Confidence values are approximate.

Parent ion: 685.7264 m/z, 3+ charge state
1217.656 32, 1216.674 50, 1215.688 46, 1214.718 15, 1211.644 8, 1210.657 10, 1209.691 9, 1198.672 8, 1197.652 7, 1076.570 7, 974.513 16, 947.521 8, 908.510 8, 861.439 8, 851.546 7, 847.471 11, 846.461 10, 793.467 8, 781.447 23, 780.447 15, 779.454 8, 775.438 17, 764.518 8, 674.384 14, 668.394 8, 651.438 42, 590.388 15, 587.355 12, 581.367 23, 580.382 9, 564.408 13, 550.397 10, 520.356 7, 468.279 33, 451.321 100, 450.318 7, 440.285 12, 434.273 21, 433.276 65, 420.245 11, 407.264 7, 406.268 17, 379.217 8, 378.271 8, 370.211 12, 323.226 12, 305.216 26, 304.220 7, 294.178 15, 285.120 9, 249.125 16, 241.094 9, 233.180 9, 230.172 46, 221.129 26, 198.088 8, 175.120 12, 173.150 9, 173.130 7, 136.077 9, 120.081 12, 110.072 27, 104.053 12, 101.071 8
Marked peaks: 451.32 -> y1 +K(tmtpro) | 564.41 -> y2 +L | 651.44 -> y3 +S | 764.52 -> y4 +L | 851.55 -> y5 +S | 1209.69 -> y8 +TEQ | 433.28 -> b1 +(tmtpro)-Q | 587.36 -> b3 +PG | 674.38 -> b4 +S | 775.44 -> b5 +T | 846.46 -> b6 +A | 947.52 -> b7 +T | 1076.57 -> b8 +E | 101.07 -> immonium Q | 305.22 -> cleaved tag | 847.47 -> b6 M+1
Sequence: (tmtpro)-QPGSTATEQSLSLK(tmtpro)
Confidence: 0.99
Modifications: a TMTpro tag on the N-terminus and a TMTpro tag on K14
Precursor error: +3.3 ppm
Share of listed intensity explained: 33%
Bonds covered: 12 of 13
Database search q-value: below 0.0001
Measured neutral mass: 2054.157 Da

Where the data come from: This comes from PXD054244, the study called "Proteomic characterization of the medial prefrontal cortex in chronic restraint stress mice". The material is from Mus musculus. Proteins were proteolysed with trypsin. For these measurements the instrument was Orbitrap Fusion Lumos.